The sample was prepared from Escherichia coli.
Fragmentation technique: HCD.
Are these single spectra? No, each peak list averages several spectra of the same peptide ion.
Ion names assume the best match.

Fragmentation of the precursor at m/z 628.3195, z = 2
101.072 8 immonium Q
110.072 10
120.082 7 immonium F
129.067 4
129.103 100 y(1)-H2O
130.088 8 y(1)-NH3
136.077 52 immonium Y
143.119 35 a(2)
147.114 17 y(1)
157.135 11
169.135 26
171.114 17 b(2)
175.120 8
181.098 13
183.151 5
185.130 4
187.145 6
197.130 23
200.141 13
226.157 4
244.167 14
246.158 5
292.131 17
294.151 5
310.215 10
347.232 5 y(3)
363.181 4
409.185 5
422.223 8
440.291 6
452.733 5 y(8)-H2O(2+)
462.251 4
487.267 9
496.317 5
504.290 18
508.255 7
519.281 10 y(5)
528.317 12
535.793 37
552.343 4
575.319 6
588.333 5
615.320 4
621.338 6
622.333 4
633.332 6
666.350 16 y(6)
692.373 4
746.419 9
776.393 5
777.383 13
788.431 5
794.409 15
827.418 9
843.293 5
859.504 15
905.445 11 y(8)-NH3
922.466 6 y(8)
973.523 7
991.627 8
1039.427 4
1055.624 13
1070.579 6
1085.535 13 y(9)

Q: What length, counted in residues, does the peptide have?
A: The peptide is 11 residues long.

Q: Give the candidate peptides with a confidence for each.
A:
1) AVYQQFGDTVK (confidence 99%)

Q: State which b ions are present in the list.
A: b2.

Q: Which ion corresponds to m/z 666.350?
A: The identity of the m/z 666.350 peak is y(6): the last 6 residues (FGDTVK), charge 1+.

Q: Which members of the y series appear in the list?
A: y1, y3, y5, y6, y8 and y9.